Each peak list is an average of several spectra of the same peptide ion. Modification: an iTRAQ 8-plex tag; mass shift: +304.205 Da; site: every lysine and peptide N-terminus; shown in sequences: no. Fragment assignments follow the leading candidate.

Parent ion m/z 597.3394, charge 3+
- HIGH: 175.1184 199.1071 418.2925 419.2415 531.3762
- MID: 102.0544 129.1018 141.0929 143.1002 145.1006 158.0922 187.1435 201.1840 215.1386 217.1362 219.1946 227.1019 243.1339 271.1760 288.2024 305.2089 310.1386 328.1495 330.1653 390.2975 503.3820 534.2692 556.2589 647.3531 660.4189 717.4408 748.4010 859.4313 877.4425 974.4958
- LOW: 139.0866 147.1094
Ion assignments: 175.1184 [y1+] | 288.2024 [y2+] | 419.2415 [y3+] | 534.2692 [y4+] | 647.3531 [y5+] | 748.4010 [y6+] | 877.4425 [y7+] | 974.4958 [y8+] | 418.2925 [b1+] | 531.3762 [b2+] | 660.4189 [b3+] | 717.4408 [b4+] | 158.0922 [y1-NH3+] | 271.1760 [y2-NH3+] | 859.4313 [y7-H2O+] | 390.2975 [a1+] | 503.3820 [a2+] | 187.1435 [int. TL-CO] | 199.1071 [int. PE-CO] | 215.1386 [int. TL] | 227.1019 [int. PE] | 243.1339 [int. IE] | 310.1386 [int. PET-H2O] | 328.1495 [int. PET] | 330.1653 [int. TLD] | 556.2589 [int. PETLD] | 102.0544 [E immonium] | 305.2089 [tag ion]
Assignment: LIEGVPETLDMLR
Match confidence: 99%
Alternatives: n/a
PTMs: only the fixed ones
Theoretical neutral mass: 1788.9962 Da
Explained intensity: 89%

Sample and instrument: Biological source: Arabidopsis thaliana. Spectra were acquired by HCD fragmentation.